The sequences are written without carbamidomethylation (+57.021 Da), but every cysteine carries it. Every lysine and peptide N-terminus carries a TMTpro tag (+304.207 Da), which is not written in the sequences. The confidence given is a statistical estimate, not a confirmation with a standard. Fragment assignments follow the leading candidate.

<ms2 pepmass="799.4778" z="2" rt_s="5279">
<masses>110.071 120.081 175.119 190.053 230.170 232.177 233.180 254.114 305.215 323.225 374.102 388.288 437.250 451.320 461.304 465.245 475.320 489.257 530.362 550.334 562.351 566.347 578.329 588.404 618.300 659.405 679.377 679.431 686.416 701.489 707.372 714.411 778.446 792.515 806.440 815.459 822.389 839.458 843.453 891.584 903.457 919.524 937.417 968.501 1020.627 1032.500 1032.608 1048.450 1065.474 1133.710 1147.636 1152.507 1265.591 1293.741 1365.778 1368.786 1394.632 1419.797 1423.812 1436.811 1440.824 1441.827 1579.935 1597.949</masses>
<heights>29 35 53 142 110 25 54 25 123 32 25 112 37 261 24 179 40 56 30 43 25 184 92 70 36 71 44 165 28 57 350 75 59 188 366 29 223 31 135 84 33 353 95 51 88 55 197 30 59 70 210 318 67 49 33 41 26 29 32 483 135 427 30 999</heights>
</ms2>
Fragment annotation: 451.320 = y1 +K, 566.347 = y2 +D, 679.431 = y3 +I, 792.515 = y4 +L, 891.584 = y5 +V, 1020.627 = y6 +E, 1133.710 = y7 +I, 465.245 = b1 +C, 578.329 = b2 +I, 707.372 = b3 +E, 806.440 = b4 +V, 919.524 = b5 +L, 1032.608 = b6 +I, 1147.636 = b7 +D, 437.250 = a1, 550.334 = a2, 679.377 = a3, 778.446 = a4, 1597.949 = precursor, 305.215 = cleaved tag
Plausible peptides:
1. CIEVLIDK - almost certain, 99%
Modifications: only the fixed ones; Monoisotopic mass: 1596.9406 Da; Cleavages seen: 7 of 7; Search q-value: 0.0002; Measured neutral mass: 1596.941 Da; Stretches of unproven order: none

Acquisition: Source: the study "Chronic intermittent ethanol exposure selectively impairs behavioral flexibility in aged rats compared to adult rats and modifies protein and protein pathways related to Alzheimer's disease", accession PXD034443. The sample was obtained from Rattus norvegicus. Recorded for this sample: material: hippocampus; time: young adult (8 weeks old at start); tmt mix: ethanol gavage and water gavage rats; fraction: 5. The digest was prepared with trypsin. Data acquired on Q Exactive HF.